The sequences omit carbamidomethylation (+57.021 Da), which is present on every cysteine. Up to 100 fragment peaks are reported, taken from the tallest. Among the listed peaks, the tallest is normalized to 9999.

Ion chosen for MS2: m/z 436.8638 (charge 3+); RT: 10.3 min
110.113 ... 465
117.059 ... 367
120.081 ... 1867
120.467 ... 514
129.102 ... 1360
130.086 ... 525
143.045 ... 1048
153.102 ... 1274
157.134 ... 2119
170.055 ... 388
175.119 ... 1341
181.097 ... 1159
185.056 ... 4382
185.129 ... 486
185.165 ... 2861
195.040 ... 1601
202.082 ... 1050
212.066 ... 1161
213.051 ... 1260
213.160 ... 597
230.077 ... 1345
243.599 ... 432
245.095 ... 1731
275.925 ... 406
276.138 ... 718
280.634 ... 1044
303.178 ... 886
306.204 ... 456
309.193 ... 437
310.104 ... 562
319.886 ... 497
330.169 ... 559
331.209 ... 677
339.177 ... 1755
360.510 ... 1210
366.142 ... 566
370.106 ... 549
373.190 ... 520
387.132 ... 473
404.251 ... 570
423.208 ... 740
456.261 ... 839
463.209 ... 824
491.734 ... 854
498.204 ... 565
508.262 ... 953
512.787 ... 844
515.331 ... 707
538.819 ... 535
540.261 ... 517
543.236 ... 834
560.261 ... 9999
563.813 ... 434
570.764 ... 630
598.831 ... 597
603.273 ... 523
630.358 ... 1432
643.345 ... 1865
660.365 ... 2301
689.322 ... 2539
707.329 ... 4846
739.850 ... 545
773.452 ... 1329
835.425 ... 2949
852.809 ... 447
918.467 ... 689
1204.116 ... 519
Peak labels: 120.08 imm. F, 175.12 y1, 202.08 a2, 212.07 b2-H2O, 213.05 b2-NH3, 230.08 b2, 280.63 y4^2, 303.18 y2, 310.10 b3-NH3, 360.51 y8^3, 373.19 internal-PM(+15.99)K, 423.21 internal-M(+15.99)KF, 463.21 y3, 491.73 y7^2, 508.26 y8-CH4SO^2, 540.26 y8^2, 543.24 y4-NH3, 560.26 y4, 707.33 y5, 835.43 y6, 918.47 y7-CH4SO
ID: DNPM(+15.99)KFPCQR (prob. 0.99)
Mods: oxidation on M4
Formula: C54H85N17O17S2
Theoretical neutral mass: 1307.5751 Da
Share of listed intensity explained: 44%
Bond coverage: 8 of 9
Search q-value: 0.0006
Source protein: Complement C3 (C3, Q2UVX4)
Location: 698-707
Organism: Bos taurus
Neutral mass: 1307.570 Da
Residues the ladder does not order: D1-N2

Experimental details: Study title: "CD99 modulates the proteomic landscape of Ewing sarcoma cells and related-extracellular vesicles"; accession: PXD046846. The sample was obtained from Homo sapiens. The sample: strain: TC-71; material: extracellular vesicles from cell culture medium; health: Ewing sarcoma; medium: IMDM with 10% vesicle-depleted fetal bovine serum; time: 24 h conditioning; extract: RIPA lysate, tryptic digest. Digested with trypsin. Which instrument? Q Exactive.